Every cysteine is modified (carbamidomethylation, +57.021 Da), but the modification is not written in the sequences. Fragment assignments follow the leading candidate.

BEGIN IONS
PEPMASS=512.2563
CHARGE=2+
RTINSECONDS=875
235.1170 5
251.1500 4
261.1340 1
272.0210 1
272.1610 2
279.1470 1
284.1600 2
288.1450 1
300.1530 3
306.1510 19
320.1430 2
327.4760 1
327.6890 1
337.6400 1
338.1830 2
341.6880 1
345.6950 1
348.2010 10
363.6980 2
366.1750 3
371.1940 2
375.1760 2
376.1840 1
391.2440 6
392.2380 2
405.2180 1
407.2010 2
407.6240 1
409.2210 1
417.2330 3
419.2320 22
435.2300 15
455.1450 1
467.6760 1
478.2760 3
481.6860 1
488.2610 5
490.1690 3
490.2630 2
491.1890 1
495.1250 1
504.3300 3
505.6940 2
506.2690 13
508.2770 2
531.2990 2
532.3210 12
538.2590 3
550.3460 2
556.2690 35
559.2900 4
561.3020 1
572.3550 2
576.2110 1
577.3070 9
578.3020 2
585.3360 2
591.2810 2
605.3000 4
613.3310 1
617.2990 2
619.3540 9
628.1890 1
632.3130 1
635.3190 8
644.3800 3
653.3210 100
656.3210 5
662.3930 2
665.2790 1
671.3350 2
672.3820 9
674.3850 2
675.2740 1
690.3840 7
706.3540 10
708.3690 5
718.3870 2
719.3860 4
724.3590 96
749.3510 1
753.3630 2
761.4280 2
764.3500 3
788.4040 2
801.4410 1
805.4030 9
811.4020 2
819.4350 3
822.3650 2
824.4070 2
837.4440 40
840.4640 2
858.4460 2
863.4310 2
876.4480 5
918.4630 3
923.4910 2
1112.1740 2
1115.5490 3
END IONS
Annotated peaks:
- y5, 556.2690
- y6 +P, 653.3210
- y7 +A, 724.3590
- y8 +L, 837.4440
- y8²⁺, 419.2320
- b3 +DAL, 300.1530
- b4 +A, 371.1940
- b6 +PH, 605.3000
- b7 +I, 718.3870
- b8 +S, 805.4030
- b9 +A, 876.4480
- y5-H2O, 538.2590
- y6-H2O, 635.3190
- y7-H2O, 706.3540
- y8-H2O, 819.4350
- b9-H2O, 858.4460
- a3, 272.1610
- a6, 577.3070
- internal PH, 235.1170
- internal HI, 251.1500
- internal HIS, 338.1830
- internal PHI, 348.2010
- internal PHIS, 435.2300
- internal PHISA, 506.2690
Suggested sequence: DALAPHISAE
ID confidence: 99%
Runners-up: none
PTMs: none; Calculated mass: 1022.5033 Da; Precursor error: -5.1 ppm; Cleavage: one end was not made by the enzyme; Residues the ladder does not order: D1-A2

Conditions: The proteins underwent trypsin digestion. MS/MS acquired on timsTOF Pro.